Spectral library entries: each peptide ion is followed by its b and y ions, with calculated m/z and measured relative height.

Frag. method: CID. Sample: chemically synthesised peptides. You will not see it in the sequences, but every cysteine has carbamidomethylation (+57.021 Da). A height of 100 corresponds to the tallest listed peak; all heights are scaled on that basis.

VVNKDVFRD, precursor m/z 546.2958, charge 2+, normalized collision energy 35
[199.144, 8.1] b_2
[290.146, 3.5] y_2
[313.187, 8.1] b_3
[390.206, 5.8] y_6^2
[401.727, 1.2] b_7^2
[437.214, 15.1] y_3
[441.282, 7.0] b_4
[447.227, 100.0] y_7^2
[479.777, 26.7] b_8^2
[496.762, 38.4] y_8^2
[536.283, 41.9] y_4
[556.309, 9.3] b_5
[651.310, 75.6] y_5
[655.377, 7.0] b_6
[779.405, 22.1] y_6
[802.446, 2.3] b_7
[893.448, 46.5] y_7
[992.516, 1.2] y_8

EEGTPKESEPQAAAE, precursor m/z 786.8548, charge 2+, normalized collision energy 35
[290.135, 2.0] y_3
[361.172, 3.0] y_4
[417.162, 6.0] b_4
[578.778, 10.0] y_11^2
[586.283, 56.0] y_6
[606.773, 2.0] b_11^2
[642.309, 16.0] b_6
[657.812, 5.0] y_13^2
[677.810, 80.0] b_13^2
[713.328, 100.0] b_14^2
[715.326, 7.0] y_7
[722.334, 2.0] y_14^2
[771.352, 2.0] b_7
[858.384, 6.0] b_8
[931.400, 3.0] y_9
[987.427, 41.0] b_9
[1156.548, 30.0] y_11
[1212.538, 8.0] b_11
[1283.575, 12.0] b_12
[1314.617, 2.0] y_13
[1354.612, 7.0] b_13

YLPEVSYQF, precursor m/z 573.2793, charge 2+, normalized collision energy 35
[166.086, 13.0] y_1
[277.155, 12.0] b_2
[294.145, 10.0] y_2
[374.207, 2.0] b_3
[457.208, 37.0] y_3
[503.250, 13.0] b_4
[544.240, 100.0] y_4
[602.318, 98.0] b_5
[643.309, 13.0] y_5
[689.350, 36.0] b_6
[852.414, 13.0] b_7
[869.404, 10.0] y_7
[980.472, 38.0] b_8

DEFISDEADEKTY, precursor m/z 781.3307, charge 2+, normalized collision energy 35
[245.077, 12.0] b_2
[283.129, 23.0] y_2
[363.669, 2.0] y_6^2
[392.145, 42.0] b_3
[411.224, 23.0] y_3
[485.704, 23.0] y_8^2
[505.229, 29.0] b_4
[540.266, 11.0] y_4
[592.261, 10.0] b_5
[640.270, 8.0] b_11^2
[655.293, 21.0] y_5
[659.296, 30.0] y_11^2
[690.794, 65.0] b_12^2
[707.288, 8.0] b_6
[723.817, 2.0] y_12^2
[726.330, 16.0] y_6
[836.331, 13.0] b_7
[855.373, 12.0] y_7
[907.368, 23.0] b_8
[970.400, 19.0] y_8
[1022.395, 15.0] b_9
[1057.432, 100.0] y_9
[1151.438, 48.0] b_10
[1170.516, 25.0] y_10
[1279.532, 61.0] b_11
[1317.584, 12.0] y_11
[1380.580, 35.0] b_12

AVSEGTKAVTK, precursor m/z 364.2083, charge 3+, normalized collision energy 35
[171.113, 6.0] b_2
[352.719, 2.0] y_7^2
[460.756, 100.0] y_9^2
[510.290, 3.0] y_10^2

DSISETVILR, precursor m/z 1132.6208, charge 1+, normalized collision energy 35
[401.287, 1.0] y_3
[500.355, 2.0] y_4
[601.403, 15.0] y_5
[730.446, 2.0] y_6
[732.341, 1.0] b_7
[817.478, 2.0] y_7
[930.562, 2.0] y_8
[1017.594, 100.0] y_9

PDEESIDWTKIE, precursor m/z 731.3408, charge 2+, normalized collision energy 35
[213.087, 5.9] b_2
[261.145, 23.5] y_2
[342.130, 23.5] b_3
[389.239, 30.9] y_3
[396.200, 4.4] y_6^2
[452.742, 7.4] y_7^2
[471.172, 67.6] b_4
[490.287, 39.7] y_4
[496.258, 4.4] y_8^2
[558.204, 22.1] b_5
[560.780, 10.3] y_9^2
[601.272, 20.6] b_10^2
[625.301, 11.8] y_10^2
[657.814, 100.0] b_11^2
[671.288, 55.9] b_6
[676.366, 80.9] y_5
[682.814, 22.1] y_11^2
[786.315, 69.1] b_7
[791.393, 86.8] y_6
[904.477, 29.4] y_7
[972.395, 33.8] b_8
[991.509, 51.5] y_8
[1073.442, 45.6] b_9
[1120.552, 23.5] y_9
[1201.537, 100.0] b_10
[1249.595, 19.1] y_10
[1314.621, 16.2] b_11
[1364.622, 8.8] y_11

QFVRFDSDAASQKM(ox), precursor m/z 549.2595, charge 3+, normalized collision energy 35
[166.053, 16.1] y_1
[255.123, 6.5] y_4^2
[266.156, 3.2] b_4^2
[276.134, 3.2] b_2
[290.642, 12.9] y_5^2
[294.148, 9.7] y_2
[326.160, 6.5] y_6^2
[339.690, 3.2] b_5^2
[375.203, 3.2] b_3
[383.674, 4.8] y_7^2
[397.203, 3.2] b_6^2
[422.207, 16.1] y_3
[427.190, 4.8] y_8^2
[440.719, 8.1] b_7^2
[484.703, 14.5] y_9^2
[498.233, 16.1] b_8^2
[509.239, 100.0] y_4
[531.304, 41.9] b_4
[533.751, 21.0] b_9^2
[558.237, 8.1] y_10^2
[569.270, 27.4] b_10^2
[580.276, 61.3] y_5
[612.786, 9.7] b_11^2
[636.288, 4.8] y_11^2
[651.313, 30.6] y_6
[676.815, 14.5] b_12^2
[678.372, 3.2] b_5
[685.822, 30.6] y_12^2
[740.863, 43.6] b_13^2
[759.356, 6.5] y_13^2
[766.340, 8.1] y_7
[793.399, 1.6] b_6
[853.372, 14.5] y_8
[880.431, 12.9] b_7
[995.458, 3.2] b_8
[1066.495, 1.6] b_9

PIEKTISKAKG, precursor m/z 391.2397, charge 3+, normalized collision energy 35
[211.144, 11.5] b_2
[245.653, 3.8] y_5^2
[275.171, 3.8] y_3
[285.168, 3.8] b_5^2
[302.195, 3.8] y_6^2
[340.187, 7.7] b_3
[341.710, 5.8] b_6^2
[352.719, 5.8] y_7^2
[385.226, 25.0] b_7^2
[403.266, 9.6] y_4
[416.766, 9.6] y_8^2
[449.274, 1.9] b_8^2
[468.282, 15.4] b_4
[481.287, 42.3] y_9^2
[484.792, 100.0] b_9^2
[490.298, 26.9] y_5
[537.830, 38.5] y_10^2
[569.329, 1.9] b_5
[603.382, 7.7] y_6
[704.430, 7.7] y_7

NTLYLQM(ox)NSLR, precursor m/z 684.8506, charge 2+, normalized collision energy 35
[216.098, 11.0] b_2
[288.203, 7.0] y_2
[329.182, 27.0] b_3
[375.235, 10.0] y_3
[439.232, 4.0] y_7^2
[489.278, 20.0] y_4
[492.245, 25.0] b_4
[520.763, 6.0] y_8^2
[577.305, 66.0] y_9^2
[605.329, 18.0] b_5
[627.829, 9.0] y_10^2
[636.313, 34.0] y_5
[733.388, 8.0] b_6
[764.372, 70.0] y_6
[877.456, 88.0] y_7
[880.423, 10.0] b_7
[994.466, 5.0] b_8
[1040.519, 100.0] y_8
[1081.498, 5.0] b_9
[1153.603, 18.0] y_9
[1194.582, 7.0] b_10

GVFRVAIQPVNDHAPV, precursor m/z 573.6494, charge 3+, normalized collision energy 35
[215.139, 9.0] y_2
[315.690, 4.0] b_6^2
[372.232, 22.0] b_7^2
[423.235, 3.0] y_4
[424.717, 49.0] y_8^2
[436.261, 68.0] b_8^2
[460.267, 3.0] b_4
[484.787, 8.0] b_9^2
[488.746, 15.0] y_9^2
[534.322, 31.0] b_10^2
[538.262, 6.0] y_5
[545.288, 5.0] y_10^2
[559.335, 11.0] b_5
[591.343, 3.0] b_11^2
[630.372, 20.0] b_6
[652.305, 16.0] y_6
[708.391, 2.0] y_13^2
[717.386, 4.0] b_13^2
[743.456, 19.0] b_7
[751.373, 7.0] y_7
[752.905, 24.0] b_14^2
[781.926, 3.0] y_14^2
[801.431, 29.0] b_15^2
[831.460, 3.0] y_15^2
[848.426, 100.0] y_8
[871.515, 29.0] b_8
[976.485, 3.0] y_9